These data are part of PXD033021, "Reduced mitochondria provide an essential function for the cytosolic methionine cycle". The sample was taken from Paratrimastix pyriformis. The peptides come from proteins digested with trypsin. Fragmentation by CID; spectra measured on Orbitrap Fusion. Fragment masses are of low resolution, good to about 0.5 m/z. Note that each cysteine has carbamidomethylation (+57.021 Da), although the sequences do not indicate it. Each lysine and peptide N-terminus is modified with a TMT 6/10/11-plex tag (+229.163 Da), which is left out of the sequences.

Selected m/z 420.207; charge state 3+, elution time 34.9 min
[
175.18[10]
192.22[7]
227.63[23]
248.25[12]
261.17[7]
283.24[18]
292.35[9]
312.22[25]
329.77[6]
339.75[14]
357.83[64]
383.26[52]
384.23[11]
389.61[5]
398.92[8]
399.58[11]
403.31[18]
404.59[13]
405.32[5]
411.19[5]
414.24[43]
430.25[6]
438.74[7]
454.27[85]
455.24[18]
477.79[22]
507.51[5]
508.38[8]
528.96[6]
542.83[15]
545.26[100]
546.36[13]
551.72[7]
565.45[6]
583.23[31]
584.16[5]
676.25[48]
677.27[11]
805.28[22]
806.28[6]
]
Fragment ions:
- 175.18: y1
- 312.22: y2
- 383.26: y3
- 192.22: y3(2+)
- 454.27: y4
- 227.63: y4(2+)
- 583.23: y5
- 292.35: y5(2+)
- 357.83: y6(2+)
- 430.25: b2
- 545.26: b3
- 676.25: b4
- 805.28: b5
- 403.31: b5(2+)
- 438.74: b6(2+)
- 542.83: b8(2+)
- 283.24: y5-18(2+)
- 329.77: b4-18(2+)
- 414.24: p-18(3+)
- 384.23: y3 M+1
- 455.24: y4 M+1
- 546.36: b3 M+1
- 584.16: y5 M+1
- 677.27: b4 M+1
- 806.28: b5 M+1
Best hit: EADMEAAHR (99%)
Molecular formula: C48[13C]4H84N15[15N]O18S
Calculated monoisotopic mass: 1257.5975 Da
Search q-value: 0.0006